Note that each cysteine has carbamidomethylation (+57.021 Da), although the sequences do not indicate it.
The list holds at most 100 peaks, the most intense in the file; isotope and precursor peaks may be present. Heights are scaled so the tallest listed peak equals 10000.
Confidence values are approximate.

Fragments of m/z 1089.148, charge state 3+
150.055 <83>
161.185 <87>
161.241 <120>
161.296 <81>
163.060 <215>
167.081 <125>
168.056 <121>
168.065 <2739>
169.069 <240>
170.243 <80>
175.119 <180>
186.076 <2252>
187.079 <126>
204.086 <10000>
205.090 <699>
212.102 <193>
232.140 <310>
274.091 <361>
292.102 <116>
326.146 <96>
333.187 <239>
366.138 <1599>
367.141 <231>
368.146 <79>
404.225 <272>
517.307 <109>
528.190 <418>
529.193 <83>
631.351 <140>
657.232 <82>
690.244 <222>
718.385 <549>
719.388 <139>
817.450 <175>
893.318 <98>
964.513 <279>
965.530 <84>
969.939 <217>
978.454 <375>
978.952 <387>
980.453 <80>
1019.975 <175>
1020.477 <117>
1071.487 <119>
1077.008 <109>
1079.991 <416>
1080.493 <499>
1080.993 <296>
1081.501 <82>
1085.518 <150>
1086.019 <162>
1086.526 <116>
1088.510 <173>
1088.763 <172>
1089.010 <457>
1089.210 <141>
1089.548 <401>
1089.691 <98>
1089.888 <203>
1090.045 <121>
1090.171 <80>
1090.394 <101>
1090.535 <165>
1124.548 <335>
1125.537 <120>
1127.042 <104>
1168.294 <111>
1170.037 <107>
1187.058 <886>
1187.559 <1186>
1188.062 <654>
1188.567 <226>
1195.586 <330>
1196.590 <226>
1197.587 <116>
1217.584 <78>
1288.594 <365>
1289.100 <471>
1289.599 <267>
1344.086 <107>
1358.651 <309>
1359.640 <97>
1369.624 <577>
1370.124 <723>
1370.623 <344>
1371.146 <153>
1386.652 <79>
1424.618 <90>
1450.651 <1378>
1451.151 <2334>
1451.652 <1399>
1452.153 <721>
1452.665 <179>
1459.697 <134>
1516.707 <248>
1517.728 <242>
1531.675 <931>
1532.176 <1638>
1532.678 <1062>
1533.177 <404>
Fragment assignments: 175.119 y1, 232.140 y2, 333.187 y3, 404.225 y4, 517.307 y5, 631.351 y6, 718.385 y7, 817.450 y8, 964.513 y9, 1124.548 y10, 1195.586 y11, 1358.651 y12, 1459.697 y13, 1516.707 y14, 978.454 y18^2, 969.939 y18-NH3^2, 1019.975 y19-H2O^2, 168.065 oxonium HexNAc-2H2O, 186.076 oxonium HexNAc-H2O, 204.086 oxonium HexNAc, 366.138 oxonium HexHexNAc, 528.190 oxonium Hex2HexNAc, 1085.518 Y0^2, 1187.058 Y1^2, 1288.594 Y2^2, 1369.624 Y3^2, 1450.651 Y4^2, 1531.675 Y5^2, 212.102 internal-PN, 326.146 internal-PNN, 169.069 oxonium HexNAc-2H2O isotope, 187.079 oxonium HexNAc-H2O isotope, 205.090 oxonium HexNAc isotope, 367.141 oxonium HexHexNAc isotope, 368.146 oxonium HexHexNAc 2nd isotope, 529.193 oxonium Hex2HexNAc isotope, 719.388 y7 isotope, 978.952 y18^2 isotope, 1020.477 y19-H2O^2 isotope, 1086.019 Y0^2 isotope, 1086.526 Y0^2 2nd isotope, 1187.559 Y1^2 isotope, 1188.062 Y1^2 2nd isotope, 1188.567 Y1^2 3rd isotope, 1196.590 y11 isotope, 1197.587 y11 2nd isotope, 1289.100 Y2^2 isotope, 1289.599 Y2^2 2nd isotope, 1370.124 Y3^2 isotope, 1370.623 Y3^2 2nd isotope, 1451.151 Y4^2 isotope, 1451.652 Y4^2 2nd isotope, 1452.153 Y4^2 3rd isotope, 1532.176 Y5^2 isotope, 1532.678 Y5^2 2nd isotope, 1533.177 Y5^2 3rd isotope
ID: ITPNNNGTYACFVSNLATGR, glycosylated (about 1095 Da of glycan, composition uncertain)
Match confidence: fairly high

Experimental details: Proteolytic enzyme: trypsin. Fragmentation was done with HCD.